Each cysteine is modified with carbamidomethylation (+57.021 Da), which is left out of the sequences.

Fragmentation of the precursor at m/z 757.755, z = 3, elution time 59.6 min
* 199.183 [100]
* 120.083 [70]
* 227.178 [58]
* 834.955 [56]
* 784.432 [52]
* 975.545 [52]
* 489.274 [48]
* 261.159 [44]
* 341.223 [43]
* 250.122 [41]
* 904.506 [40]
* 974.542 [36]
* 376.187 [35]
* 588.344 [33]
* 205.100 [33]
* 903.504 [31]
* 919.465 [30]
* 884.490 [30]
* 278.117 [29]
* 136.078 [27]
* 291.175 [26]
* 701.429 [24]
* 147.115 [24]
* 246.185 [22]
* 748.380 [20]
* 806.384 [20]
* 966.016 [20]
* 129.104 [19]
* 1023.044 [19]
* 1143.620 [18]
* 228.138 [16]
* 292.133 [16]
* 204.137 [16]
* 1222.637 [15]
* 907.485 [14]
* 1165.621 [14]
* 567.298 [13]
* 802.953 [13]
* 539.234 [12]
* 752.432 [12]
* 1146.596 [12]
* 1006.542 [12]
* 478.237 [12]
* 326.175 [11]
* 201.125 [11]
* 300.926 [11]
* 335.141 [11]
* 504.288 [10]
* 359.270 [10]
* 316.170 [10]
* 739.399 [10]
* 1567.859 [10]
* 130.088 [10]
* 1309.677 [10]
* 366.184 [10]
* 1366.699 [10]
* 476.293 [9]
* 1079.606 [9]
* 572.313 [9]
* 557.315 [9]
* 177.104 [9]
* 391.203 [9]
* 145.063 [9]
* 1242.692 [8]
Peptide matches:
1) LLNYVTPDIVHVMM[Oxidation]NGVIVK | tentative, 60%
2) LLNYVTPDIVHVM[Oxidation]MNGVIVK | tentative, 40%
Positional isomers that this scan does not fully resolve.
Species: Carnobacterium maltaromaticum; Precursor neutral mass: 2270.243 Da
Fragment matches (first sequence):
ion	m/z
y1	147.115
y2	246.185
y3	359.270
y8	907.485
y10	1143.620
y10^2	572.313
y11	1242.692
y14	1567.859
y14^2	784.432
y15^2	834.955
y16^2	884.490
y17^2	966.016
y18^2	1023.044
b2	227.178
b3	341.223
b4	504.288
y1-H2O	129.104
y1-NH3	130.088
y14-CH4SO^2	752.432
y15-CH4SO^2	802.953
b13-H2O^2	739.399
a2	199.183
a4	476.293
PDI internal	326.175
LNY internal	391.203
NYVT internal	478.237
immonium Y	136.078

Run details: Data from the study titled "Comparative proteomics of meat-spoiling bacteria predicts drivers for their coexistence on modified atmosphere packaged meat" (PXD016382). Experimental condition: material: bacterial cells; medium: meat simulation medium; time: exponential growth phase. Peptides were generated by digestion with trypsin. Spectra from Q Exactive HF-X, fragmentation method HCD.